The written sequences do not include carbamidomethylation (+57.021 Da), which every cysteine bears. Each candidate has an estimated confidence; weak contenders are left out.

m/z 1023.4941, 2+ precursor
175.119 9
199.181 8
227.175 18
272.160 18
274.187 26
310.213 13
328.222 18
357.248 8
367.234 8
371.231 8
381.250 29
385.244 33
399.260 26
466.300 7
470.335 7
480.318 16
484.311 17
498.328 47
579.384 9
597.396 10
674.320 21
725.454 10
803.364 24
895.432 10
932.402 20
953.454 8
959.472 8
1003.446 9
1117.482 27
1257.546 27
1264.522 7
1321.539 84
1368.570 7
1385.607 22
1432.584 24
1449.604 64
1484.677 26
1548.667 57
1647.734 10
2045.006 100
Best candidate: ILTAVVQGM(ox)NAEEGNNDVR, probable, 90%
Theoretical neutral mass: 2044.9848 Da | Mass error: -5.4 ppm | Cleavages seen: 14 of 18 | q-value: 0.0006 | Neutral mass: 2044.974 Da | Order not shown by the fragments: G14-D17
Fragment annotation:
mz,ion
175.119,y1
199.181,a2
227.175,b2
272.160,int TAV
274.187,y2
310.213,b3-H2O
328.222,b3
371.231,int TAVV
381.250,b4-H2O
385.244,int LTAV
399.260,b4
470.335,a5
480.318,b5-H2O
498.328,b5
579.384,b6-H2O
597.396,b6
674.320,y6
725.454,b7
803.364,y7
932.402,y8
1003.446,y9
1117.482,y10
1257.546,y12-CH4SO
1264.522,y11
1321.539,y12
1385.607,y13-CH4SO
1432.584,y13-NH3
1449.604,y13
1484.677,y14-CH4SO
1548.667,y14
1647.734,y15

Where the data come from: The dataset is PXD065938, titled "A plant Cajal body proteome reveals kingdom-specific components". Sampled organism(s): Nicotiana benthamiana. Sample conditions: material: leaf nuclear fractions and isolated Cajal bodies; extract: fluorescence-activated sorted nuclei and particles, crosslink reversed; method: label-free, Orbitrap Exploris 480, top20 HCD; pooled peak list. The proteins were cleaved with trypsin. Charge deconvolution was applied to those fragments whose charge was readable.